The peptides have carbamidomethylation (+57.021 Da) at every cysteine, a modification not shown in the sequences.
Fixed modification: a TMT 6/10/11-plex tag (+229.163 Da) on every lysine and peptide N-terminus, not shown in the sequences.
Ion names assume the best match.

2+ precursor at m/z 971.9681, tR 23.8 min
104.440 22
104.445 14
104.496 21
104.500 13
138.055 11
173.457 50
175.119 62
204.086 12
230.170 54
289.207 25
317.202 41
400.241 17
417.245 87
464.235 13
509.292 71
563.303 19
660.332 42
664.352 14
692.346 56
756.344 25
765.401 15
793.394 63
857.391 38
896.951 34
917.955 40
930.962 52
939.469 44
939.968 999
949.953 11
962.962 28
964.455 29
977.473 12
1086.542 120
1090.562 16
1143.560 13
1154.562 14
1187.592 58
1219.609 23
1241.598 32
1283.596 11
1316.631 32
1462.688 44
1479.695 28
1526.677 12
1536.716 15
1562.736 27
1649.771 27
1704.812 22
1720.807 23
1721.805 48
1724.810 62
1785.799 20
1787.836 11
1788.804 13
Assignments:
mz,ion
175.119,y1
417.245,y3
660.332,y5
1086.542,y9
1187.592,y10
1316.631,y11
1479.695,y12
317.202,b1
464.235,b2
756.344,b4
857.391,b5
1154.562,b8
1283.596,b9
1526.677,b11
1562.736,y13-CH4SO
400.241,b2-CH4SO
563.303,b3-CH4SO
692.346,b4-CH4SO
793.394,b5-CH4SO
977.473,b7-CH4SO
1090.562,b8-CH4SO
1219.609,b9-CH4SO
1462.688,b11-CH4SO
1704.812,b13-CH4SO
289.207,a1
939.968,prec-CH4SO++
962.962,prec-H2O++
230.170,whole tag
Candidates:
1) SM[Oxidation]YETPSLEQDLER (confidence 99%)
Theoretical neutral mass: 1941.9193 Da | Matched intensity: 74% | Protein match: Angiotensin-converting enzyme (ACE, P12821) | Location: 827-840 | Organism: Homo sapiens

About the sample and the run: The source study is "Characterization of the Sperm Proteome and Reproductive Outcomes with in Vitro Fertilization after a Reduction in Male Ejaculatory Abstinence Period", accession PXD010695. The material is from Homo sapiens. The enzyme used for digestion was trypsin. Note that the data were acquired on Orbitrap Fusion with HCD fragmentation.